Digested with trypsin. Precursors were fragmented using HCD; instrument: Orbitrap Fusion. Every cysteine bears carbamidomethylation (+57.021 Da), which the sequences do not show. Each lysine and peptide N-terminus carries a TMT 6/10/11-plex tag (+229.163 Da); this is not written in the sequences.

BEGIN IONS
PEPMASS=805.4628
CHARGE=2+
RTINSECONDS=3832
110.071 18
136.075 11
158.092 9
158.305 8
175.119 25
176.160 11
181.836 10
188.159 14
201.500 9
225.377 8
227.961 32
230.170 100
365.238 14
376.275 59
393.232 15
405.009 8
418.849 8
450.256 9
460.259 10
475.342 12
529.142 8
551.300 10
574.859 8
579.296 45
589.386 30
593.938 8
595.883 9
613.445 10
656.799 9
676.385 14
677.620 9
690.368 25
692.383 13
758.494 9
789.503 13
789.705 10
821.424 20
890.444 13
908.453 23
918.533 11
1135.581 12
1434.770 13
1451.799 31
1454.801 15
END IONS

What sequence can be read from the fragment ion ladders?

Precursor m/z 805.4628 at 2+ works out to 1608.911 Da neutral mass.

y ladder as read from the C-terminus, with water plus a proton (19.018) as the base:
y1 376.275: +357.257 = K(+229.16)
y2 475.342: +99.067 = V
y3 589.386: +114.044 = N
y5 789.503: +200.117 = perhaps L/I + S, or T + V (order unknown)
Gap from the last y ion to MH+: 820.42 = a stretch of undetermined residues

Reading the b ions from the N-terminus, with a proton (1.007) as the start:
b1 393.232: +392.225 = Y with the terminal +229.16
b2 450.256: +57.024 = G
b3 579.296: +129.040 = E
b4 692.383: +113.087 = L/I
b5 821.424: +129.041 = E
b6 908.453: +87.029 = S
b8 1135.581: +227.128 = perhaps A + R, or L/I + N, or Q + V (order unknown)
Beyond the last b ion, up to the whole peptide (MH+, less water): 456.33 = perhaps K(+229.16) + V (order unknown)

Across the two ladders, b 908.453 to the complement of y 589.386: 113.09 = L/I

The peptide comes out as YGEIESINVK, calculated mass 1608.913 Da. The steps do not tell L from I, so the letters chosen there are not shown by the ladders.

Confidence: 99%
Fragment ions:
136.075: imm(Y)
230.170: cleaved tag
365.238: a1
376.275: y1
393.232: b1
450.256: b2
475.342: y2
551.300: a3
579.296: b3
589.386: y3
692.383: b4
789.503: y5
821.424: b5
890.444: b6-H2O
908.453: b6
1135.581: b8